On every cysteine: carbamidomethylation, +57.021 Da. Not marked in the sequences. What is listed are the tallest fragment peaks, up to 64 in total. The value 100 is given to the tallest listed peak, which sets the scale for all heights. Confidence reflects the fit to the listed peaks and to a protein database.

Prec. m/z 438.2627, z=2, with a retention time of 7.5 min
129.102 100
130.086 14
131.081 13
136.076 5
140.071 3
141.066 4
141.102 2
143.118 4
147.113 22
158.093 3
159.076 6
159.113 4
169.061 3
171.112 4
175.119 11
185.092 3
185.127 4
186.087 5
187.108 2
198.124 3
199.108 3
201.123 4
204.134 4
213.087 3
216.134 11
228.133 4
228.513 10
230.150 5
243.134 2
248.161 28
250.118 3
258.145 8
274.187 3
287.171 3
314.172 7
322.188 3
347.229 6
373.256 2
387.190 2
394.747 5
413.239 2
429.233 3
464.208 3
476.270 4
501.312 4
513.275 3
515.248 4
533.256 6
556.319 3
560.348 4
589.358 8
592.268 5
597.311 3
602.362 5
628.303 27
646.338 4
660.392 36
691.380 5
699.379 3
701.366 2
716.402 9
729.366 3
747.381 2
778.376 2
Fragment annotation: y(1)-H2O (129.102); y(6) (660.392); y(2) (248.161); y(1) (147.113); y(1)-NH3 (130.086); b(2) (216.134); y(5) (589.358); internal ALE (314.172); y(3) (347.229); y(2)-H2O (230.150); y(7) 2+ (394.747); y(4) (476.270); b(2)-H2O (198.124); y(6)-NH3 2+ (322.188); b(2)-NH3 (199.108); b(3) (287.171); internal ALEV (413.239)
Rank 1: SKALEVTK (0.99)
Theoretical neutral mass: 874.5124 Da | Intensity explained: 54% | Cleavages seen: 7 of 7 | Measured neutral mass: 874.511 Da

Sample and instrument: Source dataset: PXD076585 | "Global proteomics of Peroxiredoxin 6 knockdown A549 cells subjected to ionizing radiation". Source species: Homo sapiens. Sample details: strain: A549; material: cells. The sample was digested using trypsin. The spectra come from Orbitrap Exploris 480, and fragmentation was by HCD.